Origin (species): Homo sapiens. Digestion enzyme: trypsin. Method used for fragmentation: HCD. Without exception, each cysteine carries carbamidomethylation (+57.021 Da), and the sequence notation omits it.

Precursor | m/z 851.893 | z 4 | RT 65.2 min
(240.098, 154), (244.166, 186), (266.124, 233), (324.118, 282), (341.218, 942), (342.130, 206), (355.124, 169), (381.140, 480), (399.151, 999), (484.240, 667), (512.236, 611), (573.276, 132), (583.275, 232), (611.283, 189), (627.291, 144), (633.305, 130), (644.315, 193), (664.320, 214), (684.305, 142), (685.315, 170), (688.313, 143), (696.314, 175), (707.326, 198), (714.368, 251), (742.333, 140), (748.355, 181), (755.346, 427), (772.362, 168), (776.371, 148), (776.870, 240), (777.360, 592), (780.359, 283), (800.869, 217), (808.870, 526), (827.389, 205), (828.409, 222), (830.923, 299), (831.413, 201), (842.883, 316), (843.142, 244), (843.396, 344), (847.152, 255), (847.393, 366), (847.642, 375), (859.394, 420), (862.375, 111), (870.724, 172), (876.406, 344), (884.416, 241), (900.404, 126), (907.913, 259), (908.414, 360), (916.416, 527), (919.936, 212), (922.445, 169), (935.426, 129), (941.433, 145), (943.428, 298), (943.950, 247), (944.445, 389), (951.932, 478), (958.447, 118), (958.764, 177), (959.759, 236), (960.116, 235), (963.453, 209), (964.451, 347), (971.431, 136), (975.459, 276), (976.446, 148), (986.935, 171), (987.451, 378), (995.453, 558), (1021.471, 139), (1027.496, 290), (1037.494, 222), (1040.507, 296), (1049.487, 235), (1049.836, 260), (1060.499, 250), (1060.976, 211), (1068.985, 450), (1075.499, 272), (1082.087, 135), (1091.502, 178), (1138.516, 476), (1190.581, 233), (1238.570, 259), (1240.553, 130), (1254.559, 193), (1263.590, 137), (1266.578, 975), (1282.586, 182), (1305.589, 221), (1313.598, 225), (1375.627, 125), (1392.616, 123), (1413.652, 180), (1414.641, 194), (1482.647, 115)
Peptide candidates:
1. Q[Deamidated]ETGIAGHPTYQFSANTGPAHYMTEGHLTMR - likely, 70%
2. QETGIAGHPTYQFSANTGPAHYMTEGHLTMR selected as M+1 - long shot, 15%
3. QETGIAGHPTYQ[Deamidated]FSANTGPAHYMTEGHLTMR - long shot, 10%
Organism: Homo sapiens
Matched peaks for the first candidate: 266.124 is int(AGH), 342.130 is b3-H2O, 399.151 is b4-H2O, 512.236 is b5-H2O, 583.275 is b6-H2O, 688.313 is y11^2, 707.326 is b13-H2O^2, 714.368 is y6, 772.362 is y13^2, 777.360 is b22^3, 800.869 is y14^2, 842.883 is y15-NH3^2, 847.393 is precursor-H2O^4, 847.642 is precursor-NH3^4, 870.724 is y23^3, 908.414 is y16^2, 916.416 is y24^3, 935.426 is y25^3, 943.950 is y17^2, 944.445 is y8, 971.431 is b19-NH3^2, 975.459 is b10-H2O, 976.446 is b10-NH3, 987.451 is y18^2, 1049.487 is y29^3, 1060.976 is y19^2, 1075.499 is y9, 1138.516 is b11-H2O, 1238.570 is y10, 1266.578 is b12-H2O, 1305.589 is y23^2, 1375.627 is y11, 1413.652 is b13-H2O, 1414.641 is b13-NH3